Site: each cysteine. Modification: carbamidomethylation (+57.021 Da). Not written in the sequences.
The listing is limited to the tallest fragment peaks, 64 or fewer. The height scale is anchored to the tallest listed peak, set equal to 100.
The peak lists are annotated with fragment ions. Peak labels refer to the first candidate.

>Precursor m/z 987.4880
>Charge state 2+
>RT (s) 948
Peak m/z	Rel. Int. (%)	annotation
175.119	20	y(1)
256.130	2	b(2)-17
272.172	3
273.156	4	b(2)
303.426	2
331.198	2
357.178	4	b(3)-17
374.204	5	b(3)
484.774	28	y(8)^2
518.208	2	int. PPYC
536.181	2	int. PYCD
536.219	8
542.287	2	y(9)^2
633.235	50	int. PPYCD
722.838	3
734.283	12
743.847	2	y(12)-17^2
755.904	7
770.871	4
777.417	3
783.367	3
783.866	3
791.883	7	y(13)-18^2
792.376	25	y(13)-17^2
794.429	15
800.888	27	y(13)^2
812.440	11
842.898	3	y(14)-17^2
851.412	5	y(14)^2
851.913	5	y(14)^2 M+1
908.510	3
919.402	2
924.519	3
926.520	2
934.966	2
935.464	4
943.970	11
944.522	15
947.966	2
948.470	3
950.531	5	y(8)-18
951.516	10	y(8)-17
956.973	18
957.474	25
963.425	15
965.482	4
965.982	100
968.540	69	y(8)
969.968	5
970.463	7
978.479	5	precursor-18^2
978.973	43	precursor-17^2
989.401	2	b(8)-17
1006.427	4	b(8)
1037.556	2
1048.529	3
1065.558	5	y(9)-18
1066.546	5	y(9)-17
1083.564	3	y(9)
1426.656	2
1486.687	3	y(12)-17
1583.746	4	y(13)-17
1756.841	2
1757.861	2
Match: TK[Carbamyl]TPPYCDGTHQTLRR [0.20]; or [Carbamyl]-TKTPPYCDGTHQTLRR [0.20]

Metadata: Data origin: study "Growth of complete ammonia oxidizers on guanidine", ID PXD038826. The origin of the sample is Candidatus Nitrospira inopinata. The sample was digested using trypsin. MS2 spectra: HCD, acquired on Q Exactive HF.